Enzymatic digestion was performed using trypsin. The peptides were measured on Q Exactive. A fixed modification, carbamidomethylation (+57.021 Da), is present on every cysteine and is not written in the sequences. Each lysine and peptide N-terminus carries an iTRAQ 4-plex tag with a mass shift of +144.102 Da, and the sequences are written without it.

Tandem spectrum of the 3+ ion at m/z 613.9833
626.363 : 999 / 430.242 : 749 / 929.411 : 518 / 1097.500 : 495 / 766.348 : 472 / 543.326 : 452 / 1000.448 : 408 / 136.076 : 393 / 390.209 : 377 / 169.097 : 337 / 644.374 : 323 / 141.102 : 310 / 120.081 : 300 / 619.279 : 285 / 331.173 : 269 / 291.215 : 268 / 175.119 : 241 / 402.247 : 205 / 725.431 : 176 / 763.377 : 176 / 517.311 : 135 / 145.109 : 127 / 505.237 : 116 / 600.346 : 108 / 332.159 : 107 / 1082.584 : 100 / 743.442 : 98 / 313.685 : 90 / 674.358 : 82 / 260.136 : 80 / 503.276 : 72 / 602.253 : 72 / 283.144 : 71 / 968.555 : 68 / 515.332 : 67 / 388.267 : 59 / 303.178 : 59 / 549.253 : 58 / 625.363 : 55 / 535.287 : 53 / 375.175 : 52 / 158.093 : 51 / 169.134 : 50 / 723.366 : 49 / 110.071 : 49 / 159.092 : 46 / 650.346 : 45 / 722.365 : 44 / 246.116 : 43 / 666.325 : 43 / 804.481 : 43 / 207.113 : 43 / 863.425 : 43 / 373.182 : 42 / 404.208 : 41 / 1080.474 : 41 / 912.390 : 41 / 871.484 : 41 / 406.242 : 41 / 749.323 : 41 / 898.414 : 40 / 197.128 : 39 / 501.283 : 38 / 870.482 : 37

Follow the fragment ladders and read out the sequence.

Precursor m/z 613.9833 at 3+ works out to 1838.928 Da neutral mass.

y fragments, read from the C-terminus, starting with one water and one proton (19.018):
y1 175.119: +156.101 = R
y2 303.178: +128.059 = Q
y3 390.209: +87.031 = S
y4 505.237: +115.028 = D
y5 619.279: +114.042 = N
y6 766.348: +147.069 = F
y7 929.411: +163.063 = Y
y8 1000.448: +71.037 = A
y9 1097.500: +97.052 = P
From the last y ion to the intact peptide (MH+): 742.44 = a gap (residues unknown)

b ions in order from the N-terminus, measured from a proton (1.007):
b1 260.136: +259.129 = perhaps D, after taking off the terminal +144.10
b2 331.173: +71.037 = A
b3 430.242: +99.069 = V
b4 543.326: +113.084 = L/I
b5 644.374: +101.048 = T
b6 743.442: +99.068 = V

These singly charged ions give only part of the sequence: {259.129}AVLTVPAYFNDSQR. L is written for L/I.

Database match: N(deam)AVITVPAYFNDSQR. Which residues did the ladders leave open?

259.129: (itraq4)-N(deam), 259.129 by calculation
Peptide mass: 1838.928 Da (calculated).

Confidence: confident
Peak assignments:
  120.081 immonium F
  136.076 immonium Y
  141.102 PA-28 internal
  145.109 cleaved tag
  158.093 y1-17
  169.097 PA internal
  169.134 VP-28 internal
  175.119 y1
  197.128 VP internal
  260.136 b1
  303.178 y2
  331.173 b2
  332.159 PAY internal
  373.182 y3-17
  390.209 y3
  402.247 a3
  430.242 b3
  505.237 y4
  515.332 a4
  543.326 b4
  549.253 y9^2+
  602.253 y5-17
  619.279 y5
  626.363 b5-18
  644.374 b5
  725.431 b6-18
  743.442 b6
  749.323 y6-17
  766.348 y6
  912.390 y7-17
  929.411 y7
  1000.448 y8
  1080.474 y9-17
  1097.500 y9